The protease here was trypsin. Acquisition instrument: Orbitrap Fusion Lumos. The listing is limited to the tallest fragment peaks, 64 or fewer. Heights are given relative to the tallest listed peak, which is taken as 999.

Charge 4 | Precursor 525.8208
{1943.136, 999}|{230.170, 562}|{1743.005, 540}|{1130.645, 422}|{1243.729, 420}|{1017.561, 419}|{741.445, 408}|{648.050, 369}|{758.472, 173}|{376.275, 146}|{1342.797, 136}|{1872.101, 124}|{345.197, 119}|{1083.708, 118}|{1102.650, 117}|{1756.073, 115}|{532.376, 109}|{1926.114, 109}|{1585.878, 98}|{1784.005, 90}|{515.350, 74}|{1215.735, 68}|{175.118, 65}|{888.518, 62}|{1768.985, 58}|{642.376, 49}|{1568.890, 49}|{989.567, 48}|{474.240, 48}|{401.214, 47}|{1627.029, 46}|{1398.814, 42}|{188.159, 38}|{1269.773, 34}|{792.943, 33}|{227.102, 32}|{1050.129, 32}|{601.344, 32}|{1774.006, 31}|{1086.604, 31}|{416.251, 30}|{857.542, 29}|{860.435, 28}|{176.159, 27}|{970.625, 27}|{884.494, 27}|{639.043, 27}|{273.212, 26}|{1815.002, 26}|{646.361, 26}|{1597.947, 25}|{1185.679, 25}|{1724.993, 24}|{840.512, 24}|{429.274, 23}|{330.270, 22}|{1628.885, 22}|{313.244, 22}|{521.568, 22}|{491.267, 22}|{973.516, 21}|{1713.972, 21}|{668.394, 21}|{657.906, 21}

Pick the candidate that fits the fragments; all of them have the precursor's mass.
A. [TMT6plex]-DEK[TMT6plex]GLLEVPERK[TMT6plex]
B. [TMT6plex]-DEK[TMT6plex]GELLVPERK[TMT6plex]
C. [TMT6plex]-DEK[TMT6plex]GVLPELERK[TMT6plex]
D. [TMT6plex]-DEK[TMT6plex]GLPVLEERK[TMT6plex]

Option B, [TMT6plex]-DEK[TMT6plex]GELLVPERK[TMT6plex]. The matched b and y ions number 16 for A, 20 for B, 11 for C and 11 for D.

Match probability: 99%
Marked peaks:
- 227.102: int. PE
- 230.170: tag ion
- 345.197: b1
- 376.275: y1
- 416.251: b3(2+)
- 429.274: y5(2+)
- 474.240: b2
- 515.350: y2-NH3
- 521.568: precursor-NH3(4+)
- 532.376: y2
- 741.445: y4-NH3
- 758.472: y4
- 840.512: y5-NH3
- 857.542: y5
- 888.518: b4
- 970.625: y6
- 989.567: a5
- 1017.561: b5
- 1083.708: y7
- 1102.650: a6
- 1130.645: b6
- 1215.735: a7
- 1243.729: b7
- 1269.773: y9
- 1342.797: b8
- 1568.890: b10
- 1627.029: y10
- 1724.993: b11
- 1756.073: y11